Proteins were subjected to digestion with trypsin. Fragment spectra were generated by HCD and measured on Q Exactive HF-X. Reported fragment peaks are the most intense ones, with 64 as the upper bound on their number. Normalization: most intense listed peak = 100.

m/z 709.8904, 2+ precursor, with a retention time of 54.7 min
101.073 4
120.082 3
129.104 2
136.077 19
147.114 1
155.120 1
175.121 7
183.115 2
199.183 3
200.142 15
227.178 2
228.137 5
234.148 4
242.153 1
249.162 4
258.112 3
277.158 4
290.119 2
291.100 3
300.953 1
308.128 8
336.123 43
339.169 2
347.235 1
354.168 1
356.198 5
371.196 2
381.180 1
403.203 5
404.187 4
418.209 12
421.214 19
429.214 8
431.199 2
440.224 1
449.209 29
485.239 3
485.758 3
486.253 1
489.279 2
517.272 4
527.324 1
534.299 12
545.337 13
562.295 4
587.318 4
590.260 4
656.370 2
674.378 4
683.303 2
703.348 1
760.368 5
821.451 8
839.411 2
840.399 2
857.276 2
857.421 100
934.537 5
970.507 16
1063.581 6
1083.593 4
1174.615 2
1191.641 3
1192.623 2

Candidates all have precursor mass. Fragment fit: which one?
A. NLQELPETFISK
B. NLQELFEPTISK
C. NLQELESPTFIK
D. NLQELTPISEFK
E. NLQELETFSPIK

NLQELFEPTISK, candidate B. Matched fragment ions of the b and y series: 10 for A, 12 for B, 8 for C, 8 for D and 8 for E.

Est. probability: 99%
Explained peaks:
y1 147.114
y2 234.148
y3 347.235
y5 545.337
y6 674.378
y7 821.451
y8 934.537
y9 1063.581
y10 1191.641
b2 228.137
b3 356.198
b4 485.239
y1-H2O 129.104
y5-H2O 527.324
y6-H2O 656.370
y10-NH3 1174.615
y10-H2O(2+) 587.318
b3-NH3 339.169
b7-NH3 857.421
a2 200.142
imm(Q) 101.073
imm(F) 120.082